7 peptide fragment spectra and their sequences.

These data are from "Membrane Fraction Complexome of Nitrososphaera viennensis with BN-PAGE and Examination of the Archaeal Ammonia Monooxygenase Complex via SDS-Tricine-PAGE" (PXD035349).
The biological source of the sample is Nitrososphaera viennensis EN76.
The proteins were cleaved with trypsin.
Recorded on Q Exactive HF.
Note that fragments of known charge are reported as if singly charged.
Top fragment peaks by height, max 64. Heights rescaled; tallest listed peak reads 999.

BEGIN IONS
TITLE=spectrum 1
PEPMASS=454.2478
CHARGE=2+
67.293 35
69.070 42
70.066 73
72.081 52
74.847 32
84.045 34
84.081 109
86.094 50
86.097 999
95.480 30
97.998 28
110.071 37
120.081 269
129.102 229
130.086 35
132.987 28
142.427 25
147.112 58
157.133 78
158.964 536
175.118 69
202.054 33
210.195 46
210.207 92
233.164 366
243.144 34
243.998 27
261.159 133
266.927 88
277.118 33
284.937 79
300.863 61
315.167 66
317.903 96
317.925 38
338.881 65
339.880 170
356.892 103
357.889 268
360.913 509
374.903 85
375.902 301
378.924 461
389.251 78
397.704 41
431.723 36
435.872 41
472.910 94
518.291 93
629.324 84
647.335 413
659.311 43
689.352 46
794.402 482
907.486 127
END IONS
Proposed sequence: IFEEGGKK [very high, 99%]
Theoretical neutral mass: 906.4811 Da
Protein match: Helicase domain protein (NVIE_009160, A0A060HNJ9)
Observed mass: 906.481 Da
Peak labels: {"84.045": "imm E-18", "84.081": "imm K-17", "86.097": "imm L/I", "120.081": "imm F", "129.102": "y(1)-18", "130.086": "y(1)-17", "147.112": "y(1)", "233.164": "a(2)", "243.144": "int(GGK)", "261.159": "b(2)", "277.118": "int(FE)", "315.167": "y(6)-18^2", "389.251": "y(4)", "397.704": "y(7)^2", "518.291": "y(5)", "629.324": "y(6)-18", "647.335": "y(6)", "794.402": "y(7)", "907.486": "precursor"}

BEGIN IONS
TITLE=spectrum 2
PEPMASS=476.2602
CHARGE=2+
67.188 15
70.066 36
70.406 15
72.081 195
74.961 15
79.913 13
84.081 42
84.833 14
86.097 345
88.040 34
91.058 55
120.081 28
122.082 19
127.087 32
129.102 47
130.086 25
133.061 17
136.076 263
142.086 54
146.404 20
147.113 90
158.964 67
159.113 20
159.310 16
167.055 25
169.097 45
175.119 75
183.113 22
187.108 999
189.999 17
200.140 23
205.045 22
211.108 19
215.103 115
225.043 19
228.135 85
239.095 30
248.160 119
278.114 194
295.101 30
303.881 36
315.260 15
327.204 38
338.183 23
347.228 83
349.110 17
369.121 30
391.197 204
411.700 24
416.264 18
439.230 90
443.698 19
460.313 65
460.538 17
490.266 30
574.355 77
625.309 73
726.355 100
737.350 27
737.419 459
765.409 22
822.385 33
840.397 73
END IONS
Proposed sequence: DVYNLVTK [very high, 99%]
Theoretical neutral mass: 950.5073 Da
Protein match: FeS cluster assembly protein SufB (sufB, A0A060HPK8)
Observed mass: 950.506 Da
Peak labels: {"72.081": "imm V", "84.081": "imm K-17", "86.097": "imm L/I", "88.040": "a(1)", "129.102": "y(1)-18", "130.086": "y(1)-17", "136.076": "imm Y", "147.113": "y(1)", "187.108": "a(2)", "200.140": "int(NL-28)", "215.103": "b(2)", "228.135": "int(NL)", "248.160": "y(2)", "278.114": "int(YN)", "327.204": "int(NLV)", "347.228": "y(3)", "391.197": "int(YNL)", "460.313": "y(4)", "490.266": "int(VYNL)", "574.355": "y(5)", "737.419": "y(6)"}

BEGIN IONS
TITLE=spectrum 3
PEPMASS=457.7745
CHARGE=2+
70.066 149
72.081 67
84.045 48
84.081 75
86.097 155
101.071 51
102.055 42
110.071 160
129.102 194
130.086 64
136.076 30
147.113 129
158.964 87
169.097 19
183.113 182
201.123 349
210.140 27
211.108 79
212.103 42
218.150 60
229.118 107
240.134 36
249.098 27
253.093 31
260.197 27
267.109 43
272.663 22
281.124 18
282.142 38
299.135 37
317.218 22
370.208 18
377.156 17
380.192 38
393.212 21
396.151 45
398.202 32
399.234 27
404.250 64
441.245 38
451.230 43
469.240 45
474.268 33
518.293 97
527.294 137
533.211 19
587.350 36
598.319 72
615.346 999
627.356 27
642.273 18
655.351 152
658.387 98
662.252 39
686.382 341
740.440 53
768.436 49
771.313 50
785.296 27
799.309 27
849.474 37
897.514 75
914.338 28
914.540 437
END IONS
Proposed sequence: RELQQLK [high, 90%]
Theoretical neutral mass: 913.5345 Da
Protein match: TatA subunit of twin-arginine targeting system (tatA2, A0A060HRH2)
Observed mass: 913.534 Da
Peak labels: {"84.045": "imm E-18", "84.081": "imm K-17", "86.097": "imm L/I", "101.071": "imm Q", "102.055": "imm E", "129.102": "y(1)-18", "130.086": "y(1)-17", "147.113": "y(1)", "260.197": "y(2)", "399.234": "b(3)", "527.294": "b(4)", "627.356": "a(5)", "655.351": "b(5)", "740.440": "a(6)", "768.436": "b(6)", "914.540": "precursor"}

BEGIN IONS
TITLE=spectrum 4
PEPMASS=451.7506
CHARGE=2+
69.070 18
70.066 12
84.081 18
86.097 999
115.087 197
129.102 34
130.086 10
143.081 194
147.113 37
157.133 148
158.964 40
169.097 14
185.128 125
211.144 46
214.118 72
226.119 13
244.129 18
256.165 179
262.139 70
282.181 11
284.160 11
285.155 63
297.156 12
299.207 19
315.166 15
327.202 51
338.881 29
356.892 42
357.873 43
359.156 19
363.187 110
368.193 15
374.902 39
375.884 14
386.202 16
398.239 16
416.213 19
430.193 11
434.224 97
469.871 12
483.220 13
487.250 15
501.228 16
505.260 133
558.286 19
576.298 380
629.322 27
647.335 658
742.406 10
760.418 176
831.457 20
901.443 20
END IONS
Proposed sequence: AAIAAAATDK [very high, 99%]
Theoretical neutral mass: 901.4869 Da
Protein match: succinate dehydrogenase (sdhA, A0A060HMQ1)
Observed mass: 901.487 Da
Peak labels: {"84.081": "imm K-17", "86.097": "imm L/I", "115.087": "a(2)", "129.102": "y(1)-18", "130.086": "y(1)-17", "143.081": "b(2)", "147.113": "y(1)", "157.133": "int(AI-28)", "185.128": "int(AI)", "214.118": "int(AAA)", "244.129": "y(2)-18", "256.165": "b(3)", "262.139": "y(2)", "285.155": "int(AAAA)", "299.207": "a(4)", "315.166": "y(7)-18^2", "327.202": "b(4)", "359.156": "int(AATD)", "363.187": "y(3)", "398.239": "b(5)", "416.213": "y(4)-18", "434.224": "y(4)", "487.250": "y(5)-18", "505.260": "y(5)", "558.286": "y(6)-18", "576.298": "y(6)", "629.322": "y(7)-18", "647.335": "y(7)", "742.406": "y(8)-18", "760.418": "y(8)", "831.457": "y(9)"}

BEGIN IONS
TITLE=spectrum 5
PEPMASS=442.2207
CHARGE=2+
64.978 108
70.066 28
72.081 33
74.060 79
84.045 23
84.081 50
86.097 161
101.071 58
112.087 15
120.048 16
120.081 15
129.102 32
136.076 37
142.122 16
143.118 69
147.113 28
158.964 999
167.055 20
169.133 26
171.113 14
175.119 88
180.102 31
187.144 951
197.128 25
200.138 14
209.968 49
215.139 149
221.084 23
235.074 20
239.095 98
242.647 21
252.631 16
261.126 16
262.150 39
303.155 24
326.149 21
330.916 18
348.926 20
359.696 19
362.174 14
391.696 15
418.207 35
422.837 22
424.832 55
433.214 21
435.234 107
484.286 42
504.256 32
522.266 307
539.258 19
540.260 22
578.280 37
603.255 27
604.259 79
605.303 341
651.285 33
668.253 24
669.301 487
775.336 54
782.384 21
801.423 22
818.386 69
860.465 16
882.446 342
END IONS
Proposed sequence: TLM(ox)SPYR [very high, 99%]
Theoretical neutral mass: 882.4269 Da
Protein match: Radical SAM domain protein (NVIE_028400, A0A060HKS1)
Observed mass: 882.427 Da
Peak labels: {"70.066": "imm P", "74.060": "a(1)", "86.097": "imm L/I", "112.087": "imm R-17", "136.076": "imm Y", "175.119": "y(1)", "187.144": "a(2)", "197.128": "b(2)-18", "215.139": "b(2)", "235.074": "int(M(ox)S)", "252.631": "y(4)-18^2", "261.126": "int(LM(ox))", "326.149": "y(5)-18^2", "359.696": "y(6)-64^2", "362.174": "b(3)", "391.696": "y(6)^2", "418.207": "y(3)-17", "433.214": "precursor-18^2", "435.234": "y(3)", "504.256": "y(4)-18", "522.266": "y(4)", "605.303": "y(5)-64", "651.285": "y(5)-18", "669.301": "y(5)", "782.384": "y(6)"}

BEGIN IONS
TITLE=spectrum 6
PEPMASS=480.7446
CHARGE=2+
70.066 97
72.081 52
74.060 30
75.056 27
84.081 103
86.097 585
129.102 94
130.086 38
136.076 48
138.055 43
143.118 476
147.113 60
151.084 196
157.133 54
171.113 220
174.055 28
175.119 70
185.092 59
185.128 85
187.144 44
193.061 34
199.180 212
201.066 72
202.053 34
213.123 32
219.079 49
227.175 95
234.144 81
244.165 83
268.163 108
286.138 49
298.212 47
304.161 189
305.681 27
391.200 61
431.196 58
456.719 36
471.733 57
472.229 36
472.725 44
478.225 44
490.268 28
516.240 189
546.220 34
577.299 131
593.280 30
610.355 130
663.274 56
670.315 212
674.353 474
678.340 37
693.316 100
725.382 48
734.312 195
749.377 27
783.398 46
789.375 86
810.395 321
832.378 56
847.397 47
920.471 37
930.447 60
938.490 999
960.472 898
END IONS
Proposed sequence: ILAM(ox)PDER [very high, 99%]
Theoretical neutral mass: 959.4746 Da
Protein match: Copper resistance protein CopC/CopD (NVIE_014310, A0A060HR63)
Observed mass: 959.475 Da
Peak labels: {"70.066": "imm P", "86.097": "imm L/I", "175.119": "y(1)", "199.180": "a(2)", "227.175": "b(2)", "298.212": "b(3)", "304.161": "y(2)", "471.733": "precursor-18^2", "472.229": "precursor-17^2", "516.240": "y(4)", "663.274": "y(5)", "670.315": "y(6)-64", "734.312": "y(6)", "783.398": "y(7)-64", "847.397": "y(7)"}

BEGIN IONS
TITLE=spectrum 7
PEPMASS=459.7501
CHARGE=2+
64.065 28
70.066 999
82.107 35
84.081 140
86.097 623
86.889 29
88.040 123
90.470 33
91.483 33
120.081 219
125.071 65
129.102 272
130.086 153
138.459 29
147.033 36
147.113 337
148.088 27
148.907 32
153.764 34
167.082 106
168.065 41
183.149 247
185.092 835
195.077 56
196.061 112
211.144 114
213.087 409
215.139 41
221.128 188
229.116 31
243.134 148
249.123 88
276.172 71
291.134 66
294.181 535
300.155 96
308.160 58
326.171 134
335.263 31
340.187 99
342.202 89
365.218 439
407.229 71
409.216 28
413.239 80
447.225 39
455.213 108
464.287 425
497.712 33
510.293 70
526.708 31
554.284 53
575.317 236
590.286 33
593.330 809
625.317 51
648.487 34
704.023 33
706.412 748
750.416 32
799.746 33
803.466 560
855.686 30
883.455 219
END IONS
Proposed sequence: DPLEVAFK [very high, 99%]
Theoretical neutral mass: 917.4858 Da
Protein match: Ammonia-monooxygenase subunit A (amoA, F4N9Y5)
Observed mass: 917.486 Da
Peak labels: {"70.066": "imm P", "84.081": "imm K-17", "86.097": "imm L/I", "88.040": "a(1)", "120.081": "imm F", "129.102": "y(1)-18", "130.086": "y(1)-17", "147.113": "y(1)", "183.149": "int(PL-28)", "185.092": "a(2)", "195.077": "b(2)-18", "211.144": "int(PL)", "213.087": "b(2)", "215.139": "int(LE-28)", "229.116": "int(EV)", "243.134": "int(LE)", "276.172": "y(2)-18", "294.181": "y(2)", "300.155": "int(EVA)", "308.160": "b(3)-18", "326.171": "b(3)", "340.187": "int(PLE)", "342.202": "int(LEV)", "365.218": "y(3)", "413.239": "int(LEVA)", "447.225": "int(EVAF)", "455.213": "b(4)", "464.287": "y(4)", "510.293": "int(PLEVA)", "554.284": "b(5)", "575.317": "y(5)-18", "593.330": "y(5)", "625.317": "b(6)", "706.412": "y(6)", "803.466": "y(7)"}